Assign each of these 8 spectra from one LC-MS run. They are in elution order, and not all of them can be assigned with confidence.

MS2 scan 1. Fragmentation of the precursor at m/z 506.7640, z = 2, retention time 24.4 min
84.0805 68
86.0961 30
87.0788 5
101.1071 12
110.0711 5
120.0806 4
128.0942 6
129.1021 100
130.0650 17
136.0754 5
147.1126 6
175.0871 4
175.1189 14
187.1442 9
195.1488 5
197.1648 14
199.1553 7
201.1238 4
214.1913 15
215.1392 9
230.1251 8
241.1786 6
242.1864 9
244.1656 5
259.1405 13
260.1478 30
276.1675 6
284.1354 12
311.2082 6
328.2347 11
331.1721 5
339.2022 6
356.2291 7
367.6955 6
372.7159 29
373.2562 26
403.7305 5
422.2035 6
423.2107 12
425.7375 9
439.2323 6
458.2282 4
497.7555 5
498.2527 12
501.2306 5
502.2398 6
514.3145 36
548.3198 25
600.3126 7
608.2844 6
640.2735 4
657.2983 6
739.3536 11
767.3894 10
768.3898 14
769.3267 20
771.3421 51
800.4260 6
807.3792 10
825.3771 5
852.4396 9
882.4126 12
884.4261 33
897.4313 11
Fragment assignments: 175.1189 -> y1 +R; 276.1675 -> y2 +T; 439.2323 -> y3 +Y; 657.2983 -> y4 +W[+31.9898]; 771.3421 -> y5 +N; 884.4261 -> y6 +I; 242.1864 -> b2 +KI; 356.2291 -> b3 +N; 259.1405 -> y2-NH3; 422.2035 -> y3-NH3; 640.2735 -> y4-NH3; 339.2022 -> b3-NH3; 101.1071 -> a1; 214.1913 -> a2; 328.2347 -> a3; 497.7555 -> precursor-H2O(2+); 498.2527 -> precursor-NH3(2+); 84.0805 -> immonium K-NH3; 86.0961 -> immonium L/I; 136.0754 -> immonium Y
Putative peptide: KINW[+31.9898]YTR, probability 90%
Molecular formula: C46H69N13O13 | Precursor mass error: -0.3 ppm | Intensity explained: 37% | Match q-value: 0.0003

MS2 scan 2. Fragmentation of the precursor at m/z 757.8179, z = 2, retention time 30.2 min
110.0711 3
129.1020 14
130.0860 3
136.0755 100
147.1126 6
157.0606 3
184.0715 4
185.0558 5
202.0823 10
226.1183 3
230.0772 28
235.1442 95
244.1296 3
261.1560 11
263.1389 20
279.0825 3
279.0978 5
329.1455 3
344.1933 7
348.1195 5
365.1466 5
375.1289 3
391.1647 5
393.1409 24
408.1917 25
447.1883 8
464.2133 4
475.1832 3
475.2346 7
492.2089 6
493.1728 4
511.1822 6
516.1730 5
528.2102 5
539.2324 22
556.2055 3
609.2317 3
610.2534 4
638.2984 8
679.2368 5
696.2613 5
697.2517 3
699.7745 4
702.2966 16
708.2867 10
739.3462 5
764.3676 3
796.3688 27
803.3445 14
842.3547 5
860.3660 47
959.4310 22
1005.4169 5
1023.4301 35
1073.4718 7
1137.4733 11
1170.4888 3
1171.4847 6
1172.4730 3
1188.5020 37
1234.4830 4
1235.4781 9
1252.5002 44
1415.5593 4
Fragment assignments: 147.1126 -> y1 +K; 261.1560 -> y2 +N; 408.1917 -> y3 +M[+15.9949]; 539.2324 -> y4 +M; 702.2966 -> y5 +Y; 803.3445 -> y6 +T; 860.3660 -> y7 +G; 1023.4301 -> y8 +Y; 1137.4733 -> y9 +N; 1252.5002 -> y10 +N[+0.9840]; 1415.5593 -> y11 +Y; 708.2867 -> y11(2+); 263.1389 -> b2 +VY; 492.2089 -> b4 +N[+0.9840]N; 129.1020 -> y1-H2O; 130.0860 -> y1-NH3; 244.1296 -> y2-NH3; 344.1933 -> y3-CH4SO; 391.1647 -> y3-NH3; 475.2346 -> y4-CH4SO; 638.2984 -> y5-CH4SO; 739.3462 -> y6-CH4SO; 796.3688 -> y7-CH4SO; 842.3547 -> y7-H2O; 959.4310 -> y8-CH4SO; 1005.4169 -> y8-H2O; 1073.4718 -> y9-CH4SO; 1188.5020 -> y10-CH4SO; 1234.4830 -> y10-H2O; 1235.4781 -> y10-NH3; 699.7745 -> y11-NH3(2+); 475.1832 -> b4-NH3; 235.1442 -> a2; 464.2133 -> a4; 202.0823 -> internal-N[+0.9840]N-CO; 230.0772 -> internal-N[+0.9840]N; 279.0825 -> internal-MM[+15.9949]; 279.0978 -> internal-YN[+0.9840]; 393.1409 -> internal-YN[+0.9840]N; 556.2055 -> internal-YN[+0.9840]NY; 136.0755 -> immonium Y
Putative peptide: VYN[+0.9840]NYGTYMM[+15.9949]NK, probability 95%
Molecular formula: C66H95N15O22S2 | Precursor mass error: -0.3 ppm | Intensity explained: 88% | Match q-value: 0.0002

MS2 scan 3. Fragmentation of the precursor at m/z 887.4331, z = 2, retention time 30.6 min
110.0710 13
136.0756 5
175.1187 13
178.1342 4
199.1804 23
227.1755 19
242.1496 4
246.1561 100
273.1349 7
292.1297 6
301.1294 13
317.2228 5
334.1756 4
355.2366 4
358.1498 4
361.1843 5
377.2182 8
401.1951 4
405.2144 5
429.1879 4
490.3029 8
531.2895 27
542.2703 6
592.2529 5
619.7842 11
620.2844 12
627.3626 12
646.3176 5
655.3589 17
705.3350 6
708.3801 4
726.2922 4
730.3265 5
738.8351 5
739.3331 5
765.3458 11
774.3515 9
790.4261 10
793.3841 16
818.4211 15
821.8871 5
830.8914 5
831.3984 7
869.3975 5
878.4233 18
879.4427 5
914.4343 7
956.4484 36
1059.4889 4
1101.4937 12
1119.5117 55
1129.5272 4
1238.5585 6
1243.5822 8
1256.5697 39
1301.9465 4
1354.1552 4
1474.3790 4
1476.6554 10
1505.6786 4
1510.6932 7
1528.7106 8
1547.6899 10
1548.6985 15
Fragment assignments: 175.1187 -> y1 +R; 246.1561 -> y2 +A; 361.1843 -> y3 +D; 531.2895 -> y4 +K[+42.0106]; 646.3176 -> y5 +D; 793.3841 -> y6 +F; 956.4484 -> y7 +Y; 1119.5117 -> y8 +Y; 1256.5697 -> y9 +H; 1476.6554 -> y11 +GY; 738.8351 -> y11(2+); 1547.6899 -> y12 +A; 774.3515 -> y12(2+); 830.8914 -> y13(2+) +L; 227.1755 -> b2 +LL; 355.2366 -> b4 +AG; 655.3589 -> b6 +YH; 818.4211 -> b7 +Y; 1243.5822 -> b10 +YFD; 1528.7106 -> b12 +K[+42.0106]D; 1101.4937 -> y8-H2O; 1238.5585 -> y9-H2O; 619.7842 -> y9-H2O(2+); 765.3458 -> y12-H2O(2+); 821.8871 -> y13-H2O(2+); 1510.6932 -> b12-H2O; 199.1804 -> a2; 627.3626 -> a6; 790.4261 -> a7; 878.4233 -> precursor-H2O(2+); 242.1496 -> internal-LAG; 273.1349 -> internal-YH-CO; 292.1297 -> internal-AGY; 301.1294 -> internal-YH; 358.1498 -> internal-GYH; 405.2144 -> internal-LAGY; 429.1879 -> internal-AGYH; 110.0710 -> immonium H; 136.0756 -> immonium Y; 620.2844 -> y9-H2O(2+) M+1; 739.3331 -> y11(2+) M+1; 831.3984 -> y13(2+) M+1; 1548.6985 -> y12 M+1
Putative peptide: LLAGYHYYFDK[+42.0106]DAR, probability 90%
Molecular formula: C84H116N20O23 | Precursor mass error: -0.3 ppm | Intensity explained: 86% | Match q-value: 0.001

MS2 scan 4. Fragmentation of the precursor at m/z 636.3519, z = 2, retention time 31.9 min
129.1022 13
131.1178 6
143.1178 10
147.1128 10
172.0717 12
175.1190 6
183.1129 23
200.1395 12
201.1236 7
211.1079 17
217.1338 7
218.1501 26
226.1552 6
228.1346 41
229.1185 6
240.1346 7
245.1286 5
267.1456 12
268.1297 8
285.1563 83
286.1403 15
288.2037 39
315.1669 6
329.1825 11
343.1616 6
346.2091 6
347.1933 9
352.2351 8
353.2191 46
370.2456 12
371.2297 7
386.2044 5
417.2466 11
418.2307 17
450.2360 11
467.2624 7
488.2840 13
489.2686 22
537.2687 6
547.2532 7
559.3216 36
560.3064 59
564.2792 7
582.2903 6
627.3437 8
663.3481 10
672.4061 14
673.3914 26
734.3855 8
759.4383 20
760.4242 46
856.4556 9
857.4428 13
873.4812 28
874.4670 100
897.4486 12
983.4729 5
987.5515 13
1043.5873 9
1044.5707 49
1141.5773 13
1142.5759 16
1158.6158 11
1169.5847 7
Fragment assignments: 147.1128 -> y1 +K; 218.1501 -> y2 +A; 346.2091 -> y3 +Q; 417.2466 -> y4 +A; 488.2840 -> y5 +A; 559.3216 -> y6 +A; 672.4061 -> y7 +I; 759.4383 -> y8 +S; 874.4670 -> y9 +N[+0.9840]; 987.5515 -> y10 +L; 1044.5707 -> y11 +G; 1158.6158 -> y12 +N; 228.1346 -> b2 +LN; 285.1563 -> b3 +G; 129.1022 -> y1-H2O; 201.1236 -> y2-NH3; 329.1825 -> y3-NH3; 856.4556 -> y9-H2O; 857.4428 -> y9-NH3; 1141.5773 -> y12-NH3; 211.1079 -> b2-NH3; 267.1456 -> b3-H2O; 268.1297 -> b3-NH3; 582.2903 -> b6-H2O; 200.1395 -> a2; 627.3437 -> precursor-H2O(2+); 172.0717 -> internal-NG; 229.1185 -> internal-LN[+0.9840]; 286.1403 -> internal-GLN[+0.9840]; 1142.5759 -> y12-NH3 M+1
Putative peptide: LNGLN[+0.9840]SIAAAQAK, probability 50% or LNGLNSIAAAQ[+0.9840]AK, probability 45%
Positional isomers that this scan does not fully resolve.

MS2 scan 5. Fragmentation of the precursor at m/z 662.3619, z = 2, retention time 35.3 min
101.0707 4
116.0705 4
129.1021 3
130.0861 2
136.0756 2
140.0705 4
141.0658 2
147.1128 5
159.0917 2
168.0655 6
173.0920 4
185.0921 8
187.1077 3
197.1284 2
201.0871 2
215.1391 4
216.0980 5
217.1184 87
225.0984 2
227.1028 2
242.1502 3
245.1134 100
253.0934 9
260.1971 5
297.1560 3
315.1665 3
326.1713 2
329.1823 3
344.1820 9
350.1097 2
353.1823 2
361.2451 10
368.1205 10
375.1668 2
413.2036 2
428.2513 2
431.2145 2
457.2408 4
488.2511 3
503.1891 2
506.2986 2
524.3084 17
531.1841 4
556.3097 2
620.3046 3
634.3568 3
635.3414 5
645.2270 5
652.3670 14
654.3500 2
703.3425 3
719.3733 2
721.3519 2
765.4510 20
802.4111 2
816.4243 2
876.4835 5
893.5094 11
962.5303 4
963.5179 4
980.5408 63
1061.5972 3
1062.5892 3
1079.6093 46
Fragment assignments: 147.1128 -> y1 +K; 260.1971 -> y2 +L; 361.2451 -> y3 +T; 524.3084 -> y4 +Y; 652.3670 -> y5 +Q; 765.4510 -> y6 +L; 893.5094 -> y7 +Q; 980.5408 -> y8 +S; 1079.6093 -> y9 +V; 245.1134 -> b2 +TE[+14.0157]; 344.1820 -> b3 +V; 431.2145 -> b4 +S; 129.1021 -> y1-H2O; 130.0861 -> y1-NH3; 506.2986 -> y4-H2O; 634.3568 -> y5-H2O; 635.3414 -> y5-NH3; 876.4835 -> y7-NH3; 962.5303 -> y8-H2O; 963.5179 -> y8-NH3; 1061.5972 -> y9-H2O; 1062.5892 -> y9-NH3; 227.1028 -> b2-H2O; 326.1713 -> b3-H2O; 413.2036 -> b4-H2O; 654.3500 -> b6-H2O; 217.1184 -> a2; 187.1077 -> internal-VS; 197.1284 -> internal-TL-H2O; 215.1391 -> internal-TL; 216.0980 -> internal-SQ; 242.1502 -> internal-QL; 297.1560 -> internal-VSQ-H2O; 315.1665 -> internal-VSQ; 329.1823 -> internal-SQL; 428.2513 -> internal-VSQL; 457.2408 -> internal-SQLQ; 101.0707 -> immonium Q; 136.0756 -> immonium Y
Putative peptide: TE[+14.0157]VSQLQYTLK, probability 85%
Molecular formula: C59H98N14O20 | Precursor mass error: +0.8 ppm | Intensity explained: 85% | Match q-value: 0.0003

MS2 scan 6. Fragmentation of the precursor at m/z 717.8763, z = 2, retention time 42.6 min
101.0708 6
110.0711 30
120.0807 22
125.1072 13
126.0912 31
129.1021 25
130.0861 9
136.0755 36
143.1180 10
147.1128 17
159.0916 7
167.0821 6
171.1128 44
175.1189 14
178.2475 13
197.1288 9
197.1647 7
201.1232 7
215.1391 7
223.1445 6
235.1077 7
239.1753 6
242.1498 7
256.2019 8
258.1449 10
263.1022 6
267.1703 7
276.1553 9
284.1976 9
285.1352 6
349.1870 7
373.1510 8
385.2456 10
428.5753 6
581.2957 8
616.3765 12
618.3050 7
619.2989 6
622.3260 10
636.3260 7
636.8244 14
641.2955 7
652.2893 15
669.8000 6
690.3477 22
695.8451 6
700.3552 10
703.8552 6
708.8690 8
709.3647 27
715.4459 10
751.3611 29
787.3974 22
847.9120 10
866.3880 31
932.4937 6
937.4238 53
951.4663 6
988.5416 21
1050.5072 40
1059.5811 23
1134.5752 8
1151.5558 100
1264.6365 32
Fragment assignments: 175.1189 -> y1 +R; 652.2893 -> y5; 751.3611 -> y6 +V; 866.3880 -> y7 +D; 937.4238 -> y8 +A; 1050.5072 -> y9 +L; 1151.5558 -> y10 +T; 1264.6365 -> y11 +L; 171.1128 -> b1 +[+42.0106]-K; 284.1976 -> b2 +L; 385.2456 -> b3 +T; 267.1703 -> b2-NH3; 143.1180 -> a1; 256.2019 -> a2; 708.8690 -> precursor-H2O(2+); 709.3647 -> precursor-NH3(2+); 197.1288 -> internal-LT-H2O; 215.1391 -> internal-LT; 101.0708 -> immonium Q
Putative peptide: [+42.0106]-KLTLADVQMSMR, probability 90%
Molecular formula: C60H107N17O19S2 | Precursor mass error: +0.7 ppm | Intensity explained: 47% | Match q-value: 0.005

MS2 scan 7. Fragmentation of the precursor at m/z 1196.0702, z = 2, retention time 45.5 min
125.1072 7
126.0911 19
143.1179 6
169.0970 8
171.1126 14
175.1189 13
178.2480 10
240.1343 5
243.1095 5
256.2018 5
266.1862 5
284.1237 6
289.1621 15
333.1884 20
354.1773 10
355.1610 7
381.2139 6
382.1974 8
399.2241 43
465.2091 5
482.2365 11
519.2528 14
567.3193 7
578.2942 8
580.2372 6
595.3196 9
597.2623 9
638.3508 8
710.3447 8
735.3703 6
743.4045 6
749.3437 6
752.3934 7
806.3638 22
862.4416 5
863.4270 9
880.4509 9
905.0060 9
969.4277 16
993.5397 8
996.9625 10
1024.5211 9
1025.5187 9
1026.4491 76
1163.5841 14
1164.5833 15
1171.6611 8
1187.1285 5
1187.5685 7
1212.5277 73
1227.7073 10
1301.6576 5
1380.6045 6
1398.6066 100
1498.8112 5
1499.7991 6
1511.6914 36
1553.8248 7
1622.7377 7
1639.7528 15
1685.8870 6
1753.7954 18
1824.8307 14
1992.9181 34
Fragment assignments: 175.1189 -> y1 +R; 289.1621 -> y2 +N; 519.2528 -> y4 +TE; 749.3437 -> y6 +TE; 806.3638 -> y7 +G; 969.4277 -> y8 +Y; 1026.4491 -> y9 +G; 1212.5277 -> y10 +W; 1398.6066 -> y11 +W; 1511.6914 -> y12 +I; 1639.7528 -> y13 +Q; 1753.7954 -> y14 +N; 1824.8307 -> y15 +A; 1992.9181 -> y17 +PA; 996.9625 -> y17(2+); 171.1126 -> b1 +[+42.0106]-K; 399.2241 -> b3 +ID; 567.3193 -> b5 +PA; 638.3508 -> b6 +A; 752.3934 -> b7 +N; 880.4509 -> b8 +Q; 993.5397 -> b9 +I; 1380.6045 -> y11-H2O; 1622.7377 -> y13-NH3; 266.1862 -> b2-H2O; 381.2139 -> b3-H2O; 382.1974 -> b3-NH3; 735.3703 -> b7-NH3; 862.4416 -> b8-H2O; 863.4270 -> b8-NH3; 143.1179 -> a1; 256.2018 -> a2; 1187.5685 -> precursor-NH3(2+); 169.0970 -> internal-PA; 240.1343 -> internal-PAA; 243.1095 -> internal-NQ; 284.1237 -> internal-DPA; 354.1773 -> internal-PAAN; 355.1610 -> internal-DPAA; 482.2365 -> internal-PAANQ; 595.3196 -> internal-PAANQI
Putative peptide: [+42.0106]-KIDPAANQIWWGYGTETENR, probability 90%
Molecular formula: C107H155N29O34 | Precursor mass error: -1.4 ppm | Intensity explained: 77% | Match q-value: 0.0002

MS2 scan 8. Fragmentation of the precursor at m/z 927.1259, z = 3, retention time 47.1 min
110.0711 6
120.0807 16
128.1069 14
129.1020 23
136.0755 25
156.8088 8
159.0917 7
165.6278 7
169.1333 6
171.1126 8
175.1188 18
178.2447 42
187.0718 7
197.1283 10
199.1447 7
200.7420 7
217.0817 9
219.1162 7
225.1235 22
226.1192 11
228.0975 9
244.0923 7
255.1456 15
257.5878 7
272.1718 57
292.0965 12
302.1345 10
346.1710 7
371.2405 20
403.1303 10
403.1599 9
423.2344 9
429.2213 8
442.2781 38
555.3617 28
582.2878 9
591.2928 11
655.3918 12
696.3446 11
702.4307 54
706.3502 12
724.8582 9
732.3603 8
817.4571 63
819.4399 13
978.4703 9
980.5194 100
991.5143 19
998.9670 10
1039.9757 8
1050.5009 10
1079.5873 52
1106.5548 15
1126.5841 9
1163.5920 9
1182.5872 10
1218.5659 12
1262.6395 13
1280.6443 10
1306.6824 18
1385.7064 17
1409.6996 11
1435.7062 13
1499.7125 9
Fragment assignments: 175.1188 -> y1 +R; 272.1718 -> y2 +P; 371.2405 -> y3 +V; 442.2781 -> y4 +A; 555.3617 -> y5 +L; 702.4307 -> y6 +F; 817.4571 -> y7 +D; 980.5194 -> y8 +Y; 1079.5873 -> y9 +V; 1499.7125 -> y13; 591.2928 -> b11(2+); 1409.6996 -> b13 +VE; 255.1456 -> y2-NH3; 1306.6824 -> y12-CH4SO; 226.1192 -> b2-H2O; 1106.5548 -> b10-H2O; 582.2878 -> b11-H2O(2+); 1262.6395 -> b12-H2O; 696.3446 -> b13-H2O(2+); 724.8582 -> b14-H2O(2+); 129.1020 -> a1; 169.1333 -> internal-VP-CO; 171.1126 -> internal-AV; 187.0718 -> internal-EG; 197.1283 -> internal-VP; 292.0965 -> internal-GSM[+15.9949]; 423.2344 -> internal-HLTA; 110.0711 -> immonium H; 120.0807 -> immonium F; 136.0755 -> immonium Y
Putative peptide: [+43.0058]-LSDKTHLTANGVEGSM[+15.9949]VYDFLAVPR, probability 55% or LSDK[+43.0058]THLTANGVEGSM[+15.9949]VYDFLAVPR, probability 20%
Positional isomers that this scan does not fully resolve.

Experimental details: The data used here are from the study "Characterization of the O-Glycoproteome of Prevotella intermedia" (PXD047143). Sample from Prevotella intermedia ATCC 25611 = DSM 20706. Protease: trypsin. The mass spectrometer was Orbitrap Fusion Lumos.